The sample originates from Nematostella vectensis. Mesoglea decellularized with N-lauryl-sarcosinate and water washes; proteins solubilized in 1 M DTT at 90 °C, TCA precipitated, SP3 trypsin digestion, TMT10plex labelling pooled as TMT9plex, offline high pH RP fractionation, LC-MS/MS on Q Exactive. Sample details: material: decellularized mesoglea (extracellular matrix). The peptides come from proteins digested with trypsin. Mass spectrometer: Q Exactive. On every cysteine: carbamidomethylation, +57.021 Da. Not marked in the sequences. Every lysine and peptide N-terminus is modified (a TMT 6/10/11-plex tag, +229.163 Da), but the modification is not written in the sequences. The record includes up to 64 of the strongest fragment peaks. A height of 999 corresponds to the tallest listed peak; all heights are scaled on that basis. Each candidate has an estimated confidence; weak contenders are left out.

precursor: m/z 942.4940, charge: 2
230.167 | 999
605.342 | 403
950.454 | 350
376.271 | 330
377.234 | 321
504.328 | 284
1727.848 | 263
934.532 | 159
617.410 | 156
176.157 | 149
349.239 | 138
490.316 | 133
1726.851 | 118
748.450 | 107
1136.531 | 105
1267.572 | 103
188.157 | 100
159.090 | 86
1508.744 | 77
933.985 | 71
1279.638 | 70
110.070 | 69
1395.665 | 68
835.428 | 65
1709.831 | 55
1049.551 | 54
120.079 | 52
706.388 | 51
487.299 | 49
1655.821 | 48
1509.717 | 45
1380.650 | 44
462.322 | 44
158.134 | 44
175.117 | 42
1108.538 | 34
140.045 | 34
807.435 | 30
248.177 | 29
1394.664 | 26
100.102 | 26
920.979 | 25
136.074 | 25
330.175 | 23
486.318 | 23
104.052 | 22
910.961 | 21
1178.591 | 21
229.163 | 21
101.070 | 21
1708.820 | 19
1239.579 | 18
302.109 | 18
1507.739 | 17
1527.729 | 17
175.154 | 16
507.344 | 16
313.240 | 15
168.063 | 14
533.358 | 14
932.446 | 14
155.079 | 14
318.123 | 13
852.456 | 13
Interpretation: FLDTEDWMIQK (prob. 0.99)
Modified residues: only the fixed ones; Mass error: -9.0 ppm; Intensity explained: 76%; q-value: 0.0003; Observed mass: 1882.973 Da; Order not shown by the fragments: none
Labelled peaks: imm(Q) = 101.070, imm(M) = 104.052, imm(F) = 120.079, imm(W) = 159.090, whole tag = 230.167, internal DW = 302.109, internal WM = 318.123, a1 = 349.239, y1 = 376.271, b1 = 377.234, a2 = 462.322, y2-H2O = 486.318, y2-NH3 = 487.299, b2 = 490.316, y2 = 504.328, b3 = 605.342, y3 = 617.410, b4 = 706.388, y4 = 748.450, a5 = 807.435, b5 = 835.428, b6-H2O = 932.446, prec-NH3++ = 933.985, y5 = 934.532, b6 = 950.454, y6 = 1049.551, a7 = 1108.538, b7 = 1136.531, y7 = 1178.591, a8 = 1239.579, b8 = 1267.572, y8 = 1279.638, b9 = 1380.650, y9 = 1394.664, y10 = 1507.739